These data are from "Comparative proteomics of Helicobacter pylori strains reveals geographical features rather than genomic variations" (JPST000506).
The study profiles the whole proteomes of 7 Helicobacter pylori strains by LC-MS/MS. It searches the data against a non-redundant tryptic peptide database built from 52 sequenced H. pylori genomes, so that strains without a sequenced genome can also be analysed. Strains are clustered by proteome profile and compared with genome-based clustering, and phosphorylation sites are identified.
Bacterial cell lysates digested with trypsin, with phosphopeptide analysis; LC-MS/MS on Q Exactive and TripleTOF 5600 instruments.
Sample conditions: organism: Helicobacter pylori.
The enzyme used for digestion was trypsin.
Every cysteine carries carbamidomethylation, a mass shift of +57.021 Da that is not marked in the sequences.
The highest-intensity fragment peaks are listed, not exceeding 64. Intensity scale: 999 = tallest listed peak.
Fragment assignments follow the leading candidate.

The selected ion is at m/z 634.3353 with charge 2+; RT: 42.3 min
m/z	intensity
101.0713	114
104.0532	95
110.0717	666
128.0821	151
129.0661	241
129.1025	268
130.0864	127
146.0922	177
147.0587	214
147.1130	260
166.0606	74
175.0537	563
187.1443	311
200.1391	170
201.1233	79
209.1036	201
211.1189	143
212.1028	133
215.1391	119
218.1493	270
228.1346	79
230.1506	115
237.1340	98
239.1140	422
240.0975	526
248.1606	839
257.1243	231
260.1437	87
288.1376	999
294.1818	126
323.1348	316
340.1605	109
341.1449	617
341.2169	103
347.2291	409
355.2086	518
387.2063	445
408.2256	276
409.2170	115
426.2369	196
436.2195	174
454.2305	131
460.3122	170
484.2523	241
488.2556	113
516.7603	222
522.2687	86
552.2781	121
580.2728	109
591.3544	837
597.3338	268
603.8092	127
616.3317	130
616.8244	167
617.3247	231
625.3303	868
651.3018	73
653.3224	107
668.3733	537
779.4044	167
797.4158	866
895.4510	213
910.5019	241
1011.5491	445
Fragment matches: 147.1130: y1 +K, 218.1493: y2 +A, 355.2086: y3 +H, 484.2523: y4 +E, 597.3338: y5 +L, 668.3733: y6 +A, 797.4158: y7 +E, 910.5019: y8 +I, 1011.5491: y9 +T, 257.1243: b2 +QQ, 129.1025: y1-H2O, 130.0864: y1-NH3, 200.1391: y2-H2O, 201.1233: y2-NH3, 779.4044: y7-H2O, 239.1140: b2-H2O, 240.0975: b2-NH3, 340.1605: b3-H2O, 341.1449: b3-NH3, 454.2305: b4-NH3, 653.3224: b6-H2O, 895.4510: b8-H2O, 516.7603: b9-H2O++, 552.2781: b10-H2O++, 101.0713: a1, 625.3303: precursor-H2O++, 187.1443: int. TI-CO, 209.1036: int. HA, 215.1391: int. TI, 110.0717: immonium H
ID: QQTIEALEHAK 99%
Mods: none | Monoisotopic mass: 1266.6568 Da | Residues the ladder does not order: none